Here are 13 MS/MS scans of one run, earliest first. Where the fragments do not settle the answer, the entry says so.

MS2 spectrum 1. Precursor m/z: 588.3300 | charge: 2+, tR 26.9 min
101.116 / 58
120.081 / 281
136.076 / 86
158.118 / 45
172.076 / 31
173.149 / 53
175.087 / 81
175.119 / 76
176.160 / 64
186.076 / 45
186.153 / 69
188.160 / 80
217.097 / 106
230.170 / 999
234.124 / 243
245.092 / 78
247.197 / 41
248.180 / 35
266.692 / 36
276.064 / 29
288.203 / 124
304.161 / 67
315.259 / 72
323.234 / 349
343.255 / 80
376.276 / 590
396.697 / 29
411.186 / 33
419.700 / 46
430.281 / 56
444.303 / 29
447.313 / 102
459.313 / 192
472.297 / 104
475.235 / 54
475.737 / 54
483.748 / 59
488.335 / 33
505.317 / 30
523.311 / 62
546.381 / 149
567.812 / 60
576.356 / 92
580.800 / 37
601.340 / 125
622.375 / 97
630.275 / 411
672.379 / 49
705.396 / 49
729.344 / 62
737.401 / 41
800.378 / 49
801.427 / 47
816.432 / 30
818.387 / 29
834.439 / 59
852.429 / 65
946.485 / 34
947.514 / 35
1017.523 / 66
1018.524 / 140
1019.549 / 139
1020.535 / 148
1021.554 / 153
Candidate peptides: {"(+229.16)-MDGD(-18.01)VAK(+229.16)": "40%", "(+229.16)-MD(-18.01)GDVAK(+229.16)": "40%"}
The doubt is over which residue is modified.
Precursor neutral mass: 1174.645 Da
Peak identities, taking the likeliest candidate: 230.170: whole tag | 376.276: y1 | 430.281: y2-17 | 447.313: y2 | 546.381: y3 | 630.275: b4 | 729.344: b5 | 800.378: b6

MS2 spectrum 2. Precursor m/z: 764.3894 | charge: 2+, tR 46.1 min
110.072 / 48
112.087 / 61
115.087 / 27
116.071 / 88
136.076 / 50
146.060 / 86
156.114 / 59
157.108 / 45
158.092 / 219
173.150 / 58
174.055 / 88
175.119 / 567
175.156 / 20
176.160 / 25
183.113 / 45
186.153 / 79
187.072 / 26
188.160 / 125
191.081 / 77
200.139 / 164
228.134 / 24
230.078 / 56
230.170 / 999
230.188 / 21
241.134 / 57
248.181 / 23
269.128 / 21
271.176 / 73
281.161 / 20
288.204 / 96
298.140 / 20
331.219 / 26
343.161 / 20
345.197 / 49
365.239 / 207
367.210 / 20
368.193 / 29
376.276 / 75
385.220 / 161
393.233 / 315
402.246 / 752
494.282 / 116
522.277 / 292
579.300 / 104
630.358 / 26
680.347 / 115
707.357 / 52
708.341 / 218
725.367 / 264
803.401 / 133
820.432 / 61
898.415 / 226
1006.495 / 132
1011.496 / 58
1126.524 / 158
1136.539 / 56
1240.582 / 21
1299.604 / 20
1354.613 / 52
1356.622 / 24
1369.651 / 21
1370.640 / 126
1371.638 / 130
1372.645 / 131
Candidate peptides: {"(+229.16)-YEGEW(+3.99)LDNLR": "90%"}
Share of listed intensity explained: 72%; Species: Mus musculus; Precursor neutral mass: 1526.764 Da
Peak identities: 112.087: Imm-R-17 | 136.076: Imm-Y | 157.108: y1-18 | 158.092: y1-17 | 175.119: y1 | 187.072: internal EG | 200.139: internal NL-28 | 228.134: internal NL | 230.078: internal DN | 230.170: whole tag | 271.176: y2-17 | 288.204: y2 | 343.161: internal LDN | 365.239: a1 | 385.220: y3-17 | 393.233: b1 | 402.246: y3 | 494.282: a2 | 522.277: b2 | 579.300: b3 | 630.358: y5 | 680.347: a4 | 708.341: b4 | 803.401: y6-17 | 820.432: y6 | 898.415: b5 | 1006.495: y8 | 1011.496: b6 | 1126.524: b7

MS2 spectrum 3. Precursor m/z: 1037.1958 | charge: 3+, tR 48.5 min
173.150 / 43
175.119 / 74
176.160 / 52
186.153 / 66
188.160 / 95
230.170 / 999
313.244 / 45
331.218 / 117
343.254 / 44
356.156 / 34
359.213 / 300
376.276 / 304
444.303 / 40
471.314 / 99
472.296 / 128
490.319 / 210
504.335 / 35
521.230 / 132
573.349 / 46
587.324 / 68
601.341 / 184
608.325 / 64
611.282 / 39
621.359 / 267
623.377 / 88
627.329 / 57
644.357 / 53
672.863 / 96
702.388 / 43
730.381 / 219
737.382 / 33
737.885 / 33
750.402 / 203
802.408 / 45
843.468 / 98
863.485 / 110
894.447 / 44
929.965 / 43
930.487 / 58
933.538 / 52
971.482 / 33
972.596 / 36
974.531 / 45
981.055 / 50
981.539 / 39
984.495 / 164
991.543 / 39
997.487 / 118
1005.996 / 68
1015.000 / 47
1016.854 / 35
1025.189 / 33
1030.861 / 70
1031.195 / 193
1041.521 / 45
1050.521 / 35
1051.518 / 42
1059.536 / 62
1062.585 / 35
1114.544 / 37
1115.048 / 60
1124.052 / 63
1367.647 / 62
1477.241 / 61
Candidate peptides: {"(+229.16)-ELEEISERLEEAGGATSAQIEM(+15.99)NK(+229.16) selected as M+1": "60%", "(+229.16)-ELEEISERLEEAGGATSAQ(+0.98)IEM(+15.99)NK(+229.16)": "15%"}
Precursor neutral mass: 3108.566 Da (M+1 peak)
Peak identities, taking the likeliest candidate: 230.170: whole tag | 331.218: a1 | 359.213: b1 | 376.276: y1 | 444.303: a2 | 472.296: b2 | 490.319: y2 | 573.349: a3 | 601.341: b3 | 608.325: b8^2+ | 702.388: a4 | 730.381: b4 | 843.468: b5 | 930.487: b6 | 1030.861: p-18^3+ | 1031.195: p-17^3+ | 1041.521: b7-18 | 1051.518: b18^2+ | 1059.536: b7

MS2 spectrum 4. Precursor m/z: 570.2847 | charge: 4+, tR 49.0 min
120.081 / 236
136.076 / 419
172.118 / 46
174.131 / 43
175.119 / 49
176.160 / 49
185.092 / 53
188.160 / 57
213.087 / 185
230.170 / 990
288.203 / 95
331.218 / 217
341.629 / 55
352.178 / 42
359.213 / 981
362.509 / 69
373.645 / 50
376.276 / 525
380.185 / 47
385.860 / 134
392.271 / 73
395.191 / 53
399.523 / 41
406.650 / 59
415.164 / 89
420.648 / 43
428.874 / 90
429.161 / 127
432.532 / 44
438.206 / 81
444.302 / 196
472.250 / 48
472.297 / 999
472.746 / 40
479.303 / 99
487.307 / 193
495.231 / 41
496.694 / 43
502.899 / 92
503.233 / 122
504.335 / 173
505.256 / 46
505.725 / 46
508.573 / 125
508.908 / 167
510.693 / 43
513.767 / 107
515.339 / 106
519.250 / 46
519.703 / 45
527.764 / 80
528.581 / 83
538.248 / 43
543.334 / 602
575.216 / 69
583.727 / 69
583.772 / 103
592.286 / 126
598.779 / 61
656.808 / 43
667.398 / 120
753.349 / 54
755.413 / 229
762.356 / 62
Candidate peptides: {"(+229.16)-ELAPDFYQPGPEYQK(+229.16) and a calcium ion in place of two protons (+37.947 Da), position not fixed by the fragments": "90%"}
Species: Mus musculus; Precursor neutral mass: 2277.110 Da
Peak identities: 120.081: Imm-F | 136.076: Imm-Y | 185.092: internal PD-28 | 213.087: internal PD | 230.170: whole tag | 331.218: a1 | 359.213: b1 | 376.276: y1 | 444.302: a2 | 472.297: b2 | 487.307: y2-17 | 504.335: y2 | 515.339: a3 | 543.334: b3 | 598.779: y8-17^2+ | 667.398: y3 | 753.349: y10-18^2+ | 755.413: b5 | 762.356: y10^2+

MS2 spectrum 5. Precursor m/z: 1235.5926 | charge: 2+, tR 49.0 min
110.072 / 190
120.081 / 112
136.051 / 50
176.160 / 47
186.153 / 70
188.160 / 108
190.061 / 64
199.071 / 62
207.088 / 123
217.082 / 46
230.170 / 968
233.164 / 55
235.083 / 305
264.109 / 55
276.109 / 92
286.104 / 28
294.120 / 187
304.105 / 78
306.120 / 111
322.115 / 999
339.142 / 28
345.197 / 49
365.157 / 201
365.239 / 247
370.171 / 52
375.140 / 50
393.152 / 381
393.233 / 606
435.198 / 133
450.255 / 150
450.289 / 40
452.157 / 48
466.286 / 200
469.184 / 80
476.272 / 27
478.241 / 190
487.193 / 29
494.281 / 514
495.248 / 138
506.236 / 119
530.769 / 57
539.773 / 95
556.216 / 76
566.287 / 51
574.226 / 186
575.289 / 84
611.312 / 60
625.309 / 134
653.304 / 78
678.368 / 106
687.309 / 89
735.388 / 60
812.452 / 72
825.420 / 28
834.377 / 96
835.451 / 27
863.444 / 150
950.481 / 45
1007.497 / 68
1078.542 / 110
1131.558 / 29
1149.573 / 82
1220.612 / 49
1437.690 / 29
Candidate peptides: {"(+229.16)-YTPSGQSGAAASESLFISN(-17.03)HAY": "65%"}
Precursor neutral mass: 2469.171 Da
Peak identities: 110.072: Imm-H | 120.081: Imm-F | 230.170: whole tag | 304.105: internal SN(-17.03)H-18 | 306.120: internal N(-17.03)HA | 322.115: internal SN(-17.03)H | 365.239: a1 | 370.171: internal PSGQ | 393.152: internal SN(-17.03)HA | 393.233: b1 | 435.198: internal ISN(-17.03)H | 466.286: a2 | 469.184: y4-18 | 476.272: b2-18 | 487.193: y4 | 494.281: b2 | 556.216: y5-18 | 574.226: y5 | 678.368: b4 | 687.309: y6 | 735.388: b5 | 834.377: y7 | 835.451: a6 | 863.444: b6 | 950.481: b7 | 1007.497: b8 | 1078.542: b9 | 1131.558: b10-18 | 1149.573: b10 | 1220.612: b11

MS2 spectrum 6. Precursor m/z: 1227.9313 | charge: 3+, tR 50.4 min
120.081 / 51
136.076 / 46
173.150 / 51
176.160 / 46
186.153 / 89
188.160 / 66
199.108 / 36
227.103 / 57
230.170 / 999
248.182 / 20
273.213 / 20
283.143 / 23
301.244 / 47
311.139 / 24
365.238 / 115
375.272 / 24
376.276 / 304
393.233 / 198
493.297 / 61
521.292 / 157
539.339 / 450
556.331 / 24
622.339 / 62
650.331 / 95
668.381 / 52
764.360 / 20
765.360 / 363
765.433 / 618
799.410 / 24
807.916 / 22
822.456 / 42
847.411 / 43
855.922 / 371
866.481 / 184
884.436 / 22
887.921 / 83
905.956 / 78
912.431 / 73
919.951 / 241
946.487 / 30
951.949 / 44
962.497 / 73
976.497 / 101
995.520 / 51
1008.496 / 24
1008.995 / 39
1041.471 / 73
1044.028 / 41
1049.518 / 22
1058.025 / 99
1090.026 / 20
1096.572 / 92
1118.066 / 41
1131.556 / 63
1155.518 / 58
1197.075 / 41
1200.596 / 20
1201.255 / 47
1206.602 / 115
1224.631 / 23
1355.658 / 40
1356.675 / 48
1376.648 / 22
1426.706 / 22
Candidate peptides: {"(+229.16)-YQEDFENM(+15.99)K(+229.16)DQIYFMQTETPEYK(+229.16) selected as M+1": "99%"}
Share of listed intensity explained: 69%; Precursor neutral mass: 3680.772 Da (M+1 peak)
Peak identities: 120.081: Imm-F | 136.076: Imm-Y | 199.108: internal TP | 227.103: internal PE | 230.170: whole tag | 283.143: internal YF-28 | 311.139: internal YF | 365.238: a1 | 376.276: y1 | 393.233: b1 | 493.297: a2 | 521.292: b2 | 539.339: y2 | 622.339: a3 | 650.331: b3 | 668.381: y3 | 765.360: b4 | 765.433: y4 | 866.481: y5 | 884.436: a5 | 887.921: b10^2+ | 912.431: b5 | 951.949: b11^2+ | 995.520: y6 | 1008.496: b12^2+ | 1008.995: b12^2+ iso1 | 1041.471: b6 | 1090.026: b13^2+ | 1096.572: y7 | 1155.518: b7 | 1224.631: y8

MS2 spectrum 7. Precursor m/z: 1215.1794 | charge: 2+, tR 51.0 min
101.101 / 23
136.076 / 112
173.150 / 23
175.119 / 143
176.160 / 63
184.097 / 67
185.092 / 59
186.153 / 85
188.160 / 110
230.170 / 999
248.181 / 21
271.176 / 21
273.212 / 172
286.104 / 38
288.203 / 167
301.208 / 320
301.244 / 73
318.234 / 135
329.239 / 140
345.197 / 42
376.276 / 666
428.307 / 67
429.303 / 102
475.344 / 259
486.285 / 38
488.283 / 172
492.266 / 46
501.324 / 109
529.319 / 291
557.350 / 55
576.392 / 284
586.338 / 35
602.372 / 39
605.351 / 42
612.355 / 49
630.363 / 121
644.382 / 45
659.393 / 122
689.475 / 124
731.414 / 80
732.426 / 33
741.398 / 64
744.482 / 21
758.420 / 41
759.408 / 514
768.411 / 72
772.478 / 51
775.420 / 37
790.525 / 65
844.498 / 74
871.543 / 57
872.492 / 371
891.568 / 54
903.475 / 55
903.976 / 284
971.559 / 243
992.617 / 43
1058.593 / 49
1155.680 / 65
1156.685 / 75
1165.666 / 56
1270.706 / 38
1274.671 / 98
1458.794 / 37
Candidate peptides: {"(+229.16)-AK(+100.02)TEIVSTDYTTTLTVK(+229.16)": "90%"}
Share of listed intensity explained: 67%; Species: Mus musculus; Precursor neutral mass: 2428.344 Da
Peak identities: 136.076: Imm-Y | 230.170: whole tag | 273.212: a1 | 301.208: b1 | 376.276: y1 | 475.344: y2 | 501.324: a2 | 529.319: b2 | 576.392: y3 | 602.372: a3 | 612.355: b3-18 | 630.363: b3 | 689.475: y4 | 731.414: a4 | 741.398: b4-18 | 759.408: b4 | 790.525: y5 | 844.498: a5 | 872.492: b5 | 891.568: y6 | 971.559: b6 | 992.617: y7 | 1058.593: b7 | 1155.680: y8 | 1156.685: y8 iso1 | 1270.706: y9 | 1274.671: b9 | 1458.794: y11

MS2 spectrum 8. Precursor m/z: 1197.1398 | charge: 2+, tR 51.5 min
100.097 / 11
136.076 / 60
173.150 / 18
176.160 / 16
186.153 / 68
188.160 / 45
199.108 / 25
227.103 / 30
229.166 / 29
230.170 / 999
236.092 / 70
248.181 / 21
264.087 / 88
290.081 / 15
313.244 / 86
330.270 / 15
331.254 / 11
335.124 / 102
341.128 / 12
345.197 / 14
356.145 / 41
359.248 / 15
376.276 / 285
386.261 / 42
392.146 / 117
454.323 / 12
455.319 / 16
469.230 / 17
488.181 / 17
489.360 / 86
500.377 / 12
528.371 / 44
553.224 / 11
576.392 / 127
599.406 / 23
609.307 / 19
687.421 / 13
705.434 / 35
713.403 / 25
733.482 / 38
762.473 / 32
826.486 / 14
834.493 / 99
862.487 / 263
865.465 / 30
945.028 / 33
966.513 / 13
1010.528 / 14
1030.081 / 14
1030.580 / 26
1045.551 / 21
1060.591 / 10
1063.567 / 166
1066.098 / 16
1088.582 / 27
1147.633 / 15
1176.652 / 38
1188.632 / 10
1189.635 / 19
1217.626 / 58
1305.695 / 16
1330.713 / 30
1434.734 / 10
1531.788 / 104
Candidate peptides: {"(+229.16)-YAGLK(+100.02)PEELPTC(+57.02)ESLK(+229.16)": "90%"}
Share of listed intensity explained: 69%; Species: Mus musculus; Precursor neutral mass: 2392.265 Da
Peak identities: 136.076: Imm-Y | 230.170: whole tag | 356.145: internal PEE | 359.248: y1-17 | 376.276: y1 | 469.230: internal PEEL | 488.181: internal PTC(+57.02)E | 489.360: y2 | 576.392: y3 | 687.421: y4-18 | 705.434: y4 | 834.493: a5 | 862.487: b5 | 865.465: y5 | 966.513: y6 | 1045.551: y7-18 | 1060.591: a7 | 1063.567: y7 | 1088.582: b7 | 1176.652: y8 | 1188.632: p-17^2+ | 1189.635: a8 | 1217.626: b8 | 1305.695: y9 | 1330.713: b9 | 1434.734: y10 | 1531.788: y11

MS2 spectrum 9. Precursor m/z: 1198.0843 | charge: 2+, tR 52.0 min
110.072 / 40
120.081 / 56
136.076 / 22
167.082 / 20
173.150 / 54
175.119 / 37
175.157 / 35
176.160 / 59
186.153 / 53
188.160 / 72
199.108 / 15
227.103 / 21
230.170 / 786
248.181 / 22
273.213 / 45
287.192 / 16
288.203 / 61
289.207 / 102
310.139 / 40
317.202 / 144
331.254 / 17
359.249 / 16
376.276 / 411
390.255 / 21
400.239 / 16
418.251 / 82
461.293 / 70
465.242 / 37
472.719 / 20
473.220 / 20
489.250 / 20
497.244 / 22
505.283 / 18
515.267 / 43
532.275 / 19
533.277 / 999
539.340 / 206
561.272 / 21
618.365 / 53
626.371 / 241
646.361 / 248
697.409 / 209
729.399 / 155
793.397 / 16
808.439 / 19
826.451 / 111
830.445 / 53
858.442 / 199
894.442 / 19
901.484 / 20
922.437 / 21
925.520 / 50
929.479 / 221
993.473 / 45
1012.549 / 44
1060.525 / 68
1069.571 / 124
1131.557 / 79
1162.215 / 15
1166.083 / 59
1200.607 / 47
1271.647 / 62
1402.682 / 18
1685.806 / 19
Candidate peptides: {"(+229.16)-STDLM(+15.99)EAMAMGSVEASYK(+229.16)": "99%"}
Share of listed intensity explained: 84%; Species: Mus musculus; Precursor neutral mass: 2394.154 Da; Cleavage: one end was not made by the enzyme
Peak identities: 136.076: Imm-Y | 230.170: whole tag | 289.207: a1 | 317.202: b1 | 359.249: y1-17 | 376.276: y1 | 390.255: a2 | 400.239: b2-18 | 418.251: b2 | 505.283: a3 | 515.267: b3-18 | 533.277: b3 | 539.340: y2 | 618.365: a4 | 626.371: y3 | 646.361: b4 | 697.409: y4 | 729.399: b5-64 | 793.397: b5 | 808.439: y5-18 | 826.451: y5 | 858.442: b6-64 | 894.442: a6 | 922.437: b6 | 925.520: y6 | 929.479: b7-64 | 993.473: b7 | 1012.549: y7 | 1060.525: b8-64 | 1069.571: y8 | 1131.557: b9-64 | 1166.083: p-64^2+ | 1200.607: y9 | 1271.647: y10 | 1402.682: y11 | 1685.806: y14-64

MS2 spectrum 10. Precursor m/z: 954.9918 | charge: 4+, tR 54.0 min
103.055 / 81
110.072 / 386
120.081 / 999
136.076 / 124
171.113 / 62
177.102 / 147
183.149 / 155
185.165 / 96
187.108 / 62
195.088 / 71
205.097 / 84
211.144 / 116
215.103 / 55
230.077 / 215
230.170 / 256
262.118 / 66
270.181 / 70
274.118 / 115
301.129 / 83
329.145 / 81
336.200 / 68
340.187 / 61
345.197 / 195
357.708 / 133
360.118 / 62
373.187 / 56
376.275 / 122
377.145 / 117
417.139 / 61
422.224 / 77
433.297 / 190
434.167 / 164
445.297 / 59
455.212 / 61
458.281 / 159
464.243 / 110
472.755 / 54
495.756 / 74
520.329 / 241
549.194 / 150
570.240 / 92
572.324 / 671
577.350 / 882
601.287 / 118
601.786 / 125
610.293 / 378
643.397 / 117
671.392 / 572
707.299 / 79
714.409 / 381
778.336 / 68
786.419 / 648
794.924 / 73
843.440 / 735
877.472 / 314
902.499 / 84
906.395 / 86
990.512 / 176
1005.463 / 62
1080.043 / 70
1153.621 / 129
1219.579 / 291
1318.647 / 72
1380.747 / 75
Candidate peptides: {"(+229.16)-DLNVDGFNDVVIGAPLEDDHAGAVYIYHGSGK(+229.16) selected as M+1": "99%"}
Share of listed intensity explained: 83%; Species: Mus musculus; Precursor neutral mass: 3815.938 Da (M+1 peak)
Peak identities: 110.072: Imm-H | 120.081: Imm-F | 136.076: Imm-Y | 171.113: internal IG | 177.102: internal GF-28 | 183.149: internal PL-28 | 187.108: internal VD-28 | 195.088: internal HG | 205.097: internal GF | 211.144: internal PL | 215.103: internal VD | 230.077: internal ND | 230.170: whole tag | 262.118: internal FN | 270.181: internal VIG | 301.129: internal YH | 329.145: internal NVD | 340.187: internal PLE | 345.197: b1 | 357.708: y5^2+ | 376.275: y1 | 377.145: internal FND | 433.297: y2 | 434.167: internal DGFN | 455.212: internal PLED | 458.281: b2 | 520.329: y3 | 570.240: internal PLEDD | 572.324: b3 | 577.350: y4 | 643.397: a4 | 671.392: b4 | 707.299: internal PLEDDH | 714.409: y5 | 786.419: b5 | 794.924: y13^2+ | 843.440: b6 | 877.472: y6 | 990.512: b7 | 1153.621: y8 | 1219.579: b9 | 1318.647: b10 | 1380.747: y11

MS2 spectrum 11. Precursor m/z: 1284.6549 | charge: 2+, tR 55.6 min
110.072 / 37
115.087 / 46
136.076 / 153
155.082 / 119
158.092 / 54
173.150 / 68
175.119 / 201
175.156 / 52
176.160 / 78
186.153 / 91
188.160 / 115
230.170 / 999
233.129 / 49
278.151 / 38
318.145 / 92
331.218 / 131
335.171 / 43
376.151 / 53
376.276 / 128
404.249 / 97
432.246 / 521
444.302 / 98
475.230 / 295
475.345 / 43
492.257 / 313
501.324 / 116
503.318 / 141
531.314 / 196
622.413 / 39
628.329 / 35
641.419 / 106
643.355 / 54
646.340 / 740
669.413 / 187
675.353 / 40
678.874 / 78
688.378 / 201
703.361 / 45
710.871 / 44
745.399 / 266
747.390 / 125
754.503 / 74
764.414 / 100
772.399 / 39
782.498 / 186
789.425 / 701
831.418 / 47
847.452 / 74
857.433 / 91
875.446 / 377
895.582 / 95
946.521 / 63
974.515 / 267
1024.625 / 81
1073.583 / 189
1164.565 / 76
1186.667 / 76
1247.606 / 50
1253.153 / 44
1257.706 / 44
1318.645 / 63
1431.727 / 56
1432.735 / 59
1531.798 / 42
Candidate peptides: {"(+229.16)-W(+15.99)VDTQVVLAM(+15.99)PYDTPVPGYR": "90%"}
Share of listed intensity explained: 71%; Precursor neutral mass: 2567.295 Da
Peak identities: 136.076: Imm-Y | 155.082: internal PG | 158.092: y1-17 | 175.119: y1 | 230.170: whole tag | 318.145: internal PGY | 376.151: internal PYD | 404.249: a1 | 432.246: b1 | 475.230: y4-17 | 492.257: y4 | 503.318: a2 | 531.314: b2 | 628.329: b3-18 | 646.340: b3 | 688.378: y6 | 747.390: b4 | 772.399: y7-17 | 789.425: y7 | 847.452: a5 | 857.433: b5-18 | 875.446: b5 | 946.521: a6 | 974.515: b6 | 1073.583: b7 | 1164.565: y10 | 1186.667: b8 | 1247.606: y11-64 | 1257.706: b9 | 1318.645: y12-64 | 1431.727: y13-64 | 1432.735: y13-64 iso1

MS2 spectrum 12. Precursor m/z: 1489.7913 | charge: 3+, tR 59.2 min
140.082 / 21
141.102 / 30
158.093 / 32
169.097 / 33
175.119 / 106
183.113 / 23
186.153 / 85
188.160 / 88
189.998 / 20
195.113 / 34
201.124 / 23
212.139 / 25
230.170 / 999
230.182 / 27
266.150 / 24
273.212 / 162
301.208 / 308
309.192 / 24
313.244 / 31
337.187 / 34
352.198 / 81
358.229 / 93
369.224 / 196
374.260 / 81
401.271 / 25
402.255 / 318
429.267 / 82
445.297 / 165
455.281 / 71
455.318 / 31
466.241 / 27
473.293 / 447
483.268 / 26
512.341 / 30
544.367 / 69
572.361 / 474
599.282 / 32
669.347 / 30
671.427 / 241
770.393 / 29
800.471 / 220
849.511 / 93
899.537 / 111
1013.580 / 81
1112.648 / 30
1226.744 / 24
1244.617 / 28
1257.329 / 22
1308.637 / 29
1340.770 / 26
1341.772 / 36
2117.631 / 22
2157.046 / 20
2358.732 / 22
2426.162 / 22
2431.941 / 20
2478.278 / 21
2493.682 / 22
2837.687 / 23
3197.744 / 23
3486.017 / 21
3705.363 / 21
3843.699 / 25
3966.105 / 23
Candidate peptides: {"(+229.16)-ATAVVEVNVLDK(+229.16)PGPPAAFDITDVTNESC(+57.02)LLTWNPPR selected as M+2": "90%"}
Share of listed intensity explained: 84%; Species: Mus musculus; Precursor neutral mass: 4466.352 Da (M+2 peak)
Peak identities: 141.102: internal PA-28 | 158.093: y1-17 | 169.097: internal PA | 175.119: y1 | 183.113: internal VT-18 | 195.113: internal PP | 201.124: internal VT | 230.170: whole tag | 266.150: internal PPA | 273.212: a1 | 301.208: b1 | 337.187: internal PPAA | 352.198: y3-17 | 369.224: y3 | 374.260: a2 | 402.255: b2 | 445.297: a3 | 455.281: b3-18 | 455.318: internal K(+229.16)P | 466.241: y4-17 | 473.293: b3 | 483.268: y4 | 512.341: internal K(+229.16)PG | 544.367: a4 | 572.361: b4 | 599.282: internal PPAAFD | 669.347: y5 | 671.427: b5 | 770.393: y6 | 800.471: b6 | 849.511: b12^2+ | 899.537: b7 | 1013.580: b8 | 1112.648: b9 | 1340.770: b11 | 1341.772: b11 iso1

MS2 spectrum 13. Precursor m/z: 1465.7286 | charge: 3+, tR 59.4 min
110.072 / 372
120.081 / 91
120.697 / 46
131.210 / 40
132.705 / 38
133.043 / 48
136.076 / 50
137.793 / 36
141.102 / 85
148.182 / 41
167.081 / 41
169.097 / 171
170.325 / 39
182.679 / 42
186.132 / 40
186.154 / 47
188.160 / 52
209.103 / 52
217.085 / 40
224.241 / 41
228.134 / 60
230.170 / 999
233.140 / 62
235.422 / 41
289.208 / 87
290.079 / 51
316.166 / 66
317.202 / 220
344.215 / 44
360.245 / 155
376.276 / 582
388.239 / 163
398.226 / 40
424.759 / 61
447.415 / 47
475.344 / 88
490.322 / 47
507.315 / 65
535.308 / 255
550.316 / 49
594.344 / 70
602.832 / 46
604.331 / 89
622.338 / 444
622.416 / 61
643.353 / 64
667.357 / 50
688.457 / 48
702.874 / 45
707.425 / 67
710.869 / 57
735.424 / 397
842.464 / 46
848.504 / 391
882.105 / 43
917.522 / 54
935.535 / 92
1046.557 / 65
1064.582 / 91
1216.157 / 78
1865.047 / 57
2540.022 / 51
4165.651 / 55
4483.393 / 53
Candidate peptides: {"(+229.16)-SAFSIISEGC(+57.02)EILNIHAPAFIPSVDQEESEQM(+15.99)QDK(+229.16) selected as M+1": "80%"}
Precursor neutral mass: 4394.164 Da (M+1 peak)
Peak identities: 110.072: Imm-H | 120.081: Imm-F | 133.043: Imm-C(cam) | 141.102: internal AP-28 | 169.097: internal AP | 209.103: internal HA | 228.134: internal LN | 230.170: whole tag | 289.208: a1 | 290.079: internal C(+57.02)E | 316.166: internal PAF | 317.202: b1 | 360.245: a2 | 376.276: y1 | 388.239: b2 | 507.315: a3 | 535.308: b3 | 594.344: a4 | 604.331: b4-18 | 622.338: b4 | 707.425: a5 | 735.424: b5 | 848.504: b6 | 917.522: b7-18 | 935.535: b7 | 1064.582: b8

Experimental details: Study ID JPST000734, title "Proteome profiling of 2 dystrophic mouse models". The sample under study is from Mus musculus. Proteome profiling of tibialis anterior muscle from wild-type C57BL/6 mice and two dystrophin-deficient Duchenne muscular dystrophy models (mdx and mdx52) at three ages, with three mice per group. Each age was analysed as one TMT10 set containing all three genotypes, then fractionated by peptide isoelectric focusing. Experimental condition: strain: C57BL/6 background; material: tibialis anterior muscle; health: mixed: healthy and Duchenne muscular dystrophy models; time: 80 weeks of age; multiplexed genotypes: wild type, mdx, mdx52 (3 mice each); fraction: IEF fraction 24. Peptides were generated by digestion with trypsin. MS2 spectra: HCD, acquired on Q Exactive.